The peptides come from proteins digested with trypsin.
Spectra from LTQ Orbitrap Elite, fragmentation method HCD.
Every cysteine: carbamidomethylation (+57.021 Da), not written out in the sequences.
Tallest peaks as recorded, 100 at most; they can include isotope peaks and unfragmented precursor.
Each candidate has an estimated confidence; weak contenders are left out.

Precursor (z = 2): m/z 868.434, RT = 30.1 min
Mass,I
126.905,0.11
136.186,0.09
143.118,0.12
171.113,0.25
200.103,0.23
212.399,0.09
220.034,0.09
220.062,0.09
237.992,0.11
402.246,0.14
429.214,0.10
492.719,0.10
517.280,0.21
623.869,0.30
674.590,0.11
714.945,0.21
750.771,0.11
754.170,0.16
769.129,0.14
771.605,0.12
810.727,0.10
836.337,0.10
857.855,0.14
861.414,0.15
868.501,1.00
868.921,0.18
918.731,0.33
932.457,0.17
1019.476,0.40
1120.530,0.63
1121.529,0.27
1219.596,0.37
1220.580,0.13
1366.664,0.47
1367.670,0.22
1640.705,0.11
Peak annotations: 402.246 -> y4; 861.414 -> y8; 932.457 -> y9 +A; 1019.476 -> y10 +S; 1120.530 -> y11 +T; 1366.664 -> y13 +FV; 171.113 -> b2 +AV; 517.280 -> b5 +AQF; 1219.596 -> b12; 143.118 -> a2; 200.103 -> int(AQ); 1121.529 -> y11 isotope; 1367.670 -> y13 isotope
Best match: AVAQFVTSANTEDGVAR
Match probability: 99%
Not ruled out: nothing close
PTMs: none
Formula: C73H118N22O27
Theoretical neutral mass: 1734.8537 Da
Matched intensity: 48%
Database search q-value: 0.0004
Precursor neutral mass: 1734.853 Da